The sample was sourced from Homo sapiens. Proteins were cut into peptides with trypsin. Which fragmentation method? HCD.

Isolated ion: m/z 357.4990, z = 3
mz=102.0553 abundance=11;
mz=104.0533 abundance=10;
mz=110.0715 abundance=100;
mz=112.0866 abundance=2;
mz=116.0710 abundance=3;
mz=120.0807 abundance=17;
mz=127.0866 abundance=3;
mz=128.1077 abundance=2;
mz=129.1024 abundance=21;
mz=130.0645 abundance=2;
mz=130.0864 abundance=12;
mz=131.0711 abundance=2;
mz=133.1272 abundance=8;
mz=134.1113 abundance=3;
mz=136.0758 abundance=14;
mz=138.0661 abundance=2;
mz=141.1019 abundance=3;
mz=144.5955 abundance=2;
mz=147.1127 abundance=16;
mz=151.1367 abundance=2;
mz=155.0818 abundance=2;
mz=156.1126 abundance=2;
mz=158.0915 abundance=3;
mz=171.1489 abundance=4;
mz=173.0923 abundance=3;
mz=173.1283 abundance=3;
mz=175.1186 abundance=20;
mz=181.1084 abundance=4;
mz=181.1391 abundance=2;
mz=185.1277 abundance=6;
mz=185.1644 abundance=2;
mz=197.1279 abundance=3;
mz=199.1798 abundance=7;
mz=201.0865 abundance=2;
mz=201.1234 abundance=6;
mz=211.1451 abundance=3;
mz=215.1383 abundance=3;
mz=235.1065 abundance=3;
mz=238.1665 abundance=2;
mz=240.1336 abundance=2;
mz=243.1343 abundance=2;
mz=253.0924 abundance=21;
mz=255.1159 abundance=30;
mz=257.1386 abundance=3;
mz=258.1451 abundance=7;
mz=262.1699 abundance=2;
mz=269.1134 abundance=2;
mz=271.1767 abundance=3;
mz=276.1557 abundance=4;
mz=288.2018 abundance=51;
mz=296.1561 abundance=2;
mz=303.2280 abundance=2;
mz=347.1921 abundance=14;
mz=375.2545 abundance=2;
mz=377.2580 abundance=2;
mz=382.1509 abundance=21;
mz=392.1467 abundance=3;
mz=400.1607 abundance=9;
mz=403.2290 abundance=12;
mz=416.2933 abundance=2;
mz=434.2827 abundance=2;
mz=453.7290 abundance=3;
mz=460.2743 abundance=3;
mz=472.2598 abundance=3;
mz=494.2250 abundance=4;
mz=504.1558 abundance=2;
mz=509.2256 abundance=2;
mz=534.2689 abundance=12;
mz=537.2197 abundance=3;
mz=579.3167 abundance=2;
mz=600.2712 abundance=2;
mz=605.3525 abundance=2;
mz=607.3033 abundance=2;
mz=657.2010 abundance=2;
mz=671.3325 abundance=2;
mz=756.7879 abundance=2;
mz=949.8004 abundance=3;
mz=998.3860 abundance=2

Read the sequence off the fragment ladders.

The 3+ precursor ion, m/z 357.4990, has neutral mass 1069.475 Da.

Series: y; read from: C-terminus; start: water plus a proton (19.018):
y1 175.1186: +156.1008 = R
y2 288.2018: +113.0832 = L/I
y3 403.2290: +115.0272 = D
y4 534.2689: +131.0399 = M
y5 671.3325: +137.0636 = H
From the final y ion to the full peptide (MH+): 399.15 = residues not identified by this step

b fragments, read from the N-terminus, starting with one proton (1.007):
b2 253.0924: +252.0851 = a gap consistent with D + H
b3 400.1607: +147.0683 = F
b4 537.2197: +137.0590 = H

These steps get as far as [gap 252.0851]FHMDLR, leaving the gaps open. Mass does not tell L from I, so L stands for either.

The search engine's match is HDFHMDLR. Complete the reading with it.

Gap 252.0851 -> HD (252.086)
Total: 1069.476 Da calculated, 1069.475 Da from the precursor.

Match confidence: 99%
Identified fragments:
175.1186: y1
288.2018: y2
403.2290: y3
534.2689: y4
671.3325: y5
253.0924: b2
400.1607: b3
537.2197: b4
269.1134: b4++
392.1467: b6++
158.0915: y1-NH3
271.1767: y2-NH3
382.1509: b3-H2O
509.2256: a4
104.0533: imm M
110.0715: imm H
112.0866: imm R-NH3
120.0807: imm F